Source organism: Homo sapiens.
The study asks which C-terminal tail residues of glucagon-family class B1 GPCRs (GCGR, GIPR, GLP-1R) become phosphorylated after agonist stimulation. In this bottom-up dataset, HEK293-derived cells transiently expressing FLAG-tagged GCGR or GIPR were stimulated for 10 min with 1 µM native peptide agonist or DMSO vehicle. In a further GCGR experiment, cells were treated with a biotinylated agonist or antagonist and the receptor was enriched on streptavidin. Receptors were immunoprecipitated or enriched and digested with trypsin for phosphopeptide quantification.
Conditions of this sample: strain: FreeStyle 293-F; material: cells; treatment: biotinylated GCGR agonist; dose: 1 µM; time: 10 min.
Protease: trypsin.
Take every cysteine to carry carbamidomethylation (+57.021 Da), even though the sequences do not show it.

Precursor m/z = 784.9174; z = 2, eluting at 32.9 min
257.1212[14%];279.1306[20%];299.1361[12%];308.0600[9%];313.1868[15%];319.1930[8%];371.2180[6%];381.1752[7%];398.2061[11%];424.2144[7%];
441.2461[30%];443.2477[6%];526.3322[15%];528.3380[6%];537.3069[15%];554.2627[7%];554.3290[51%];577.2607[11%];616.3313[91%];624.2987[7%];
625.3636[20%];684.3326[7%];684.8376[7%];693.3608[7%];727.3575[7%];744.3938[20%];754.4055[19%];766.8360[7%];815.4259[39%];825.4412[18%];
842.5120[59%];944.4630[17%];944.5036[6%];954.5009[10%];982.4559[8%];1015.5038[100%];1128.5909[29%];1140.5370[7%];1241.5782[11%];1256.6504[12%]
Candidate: AIQQLAEAQPEATAK [99%]
Modified residues: none
Calculated mass: 1567.8206 Da
Share of listed intensity explained: 69%
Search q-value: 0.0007
Protein's organism: Homo sapiens
Observed mass: 1567.820 Da
Peptide ends: one end was not made by the enzyme
Ions assigned:
257.1212[14%] [n/a];279.1306[20%] [n/a];299.1361[12%] [n/a];308.0600[9%] [n/a];313.1868[15%] [b(3)];319.1930[8%] [y(3)];371.2180[6%] [n/a];381.1752[7%] [n/a];398.2061[11%] [n/a];424.2144[7%] [b(4)-NH3];
441.2461[30%] [b(4)];443.2477[6%] [n/a];526.3322[15%] [a(5)];528.3380[6%] [n/a];537.3069[15%] [b(5)-NH3];554.2627[7%] [n/a];554.3290[51%] [b(5)];577.2607[11%] [n/a];616.3313[91%] [y(6)];624.2987[7%] [n/a];
625.3636[20%] [b(6)];684.3326[7%] [y(13)-NH3^2];684.8376[7%] [y(13)-NH3^2 isotope];693.3608[7%] [n/a];727.3575[7%] [y(7)-NH3];744.3938[20%] [y(7)];754.4055[19%] [b(7)];766.8360[7%] [n/a];815.4259[39%] [y(8)];825.4412[18%] [b(8)];
842.5120[59%] [n/a];944.4630[17%] [y(9)];944.5036[6%] [n/a];954.5009[10%] [n/a];982.4559[8%] [n/a];1015.5038[100%] [y(10)];1128.5909[29%] [y(11)];1140.5370[7%] [n/a];1241.5782[11%] [n/a];1256.6504[12%] [y(12)]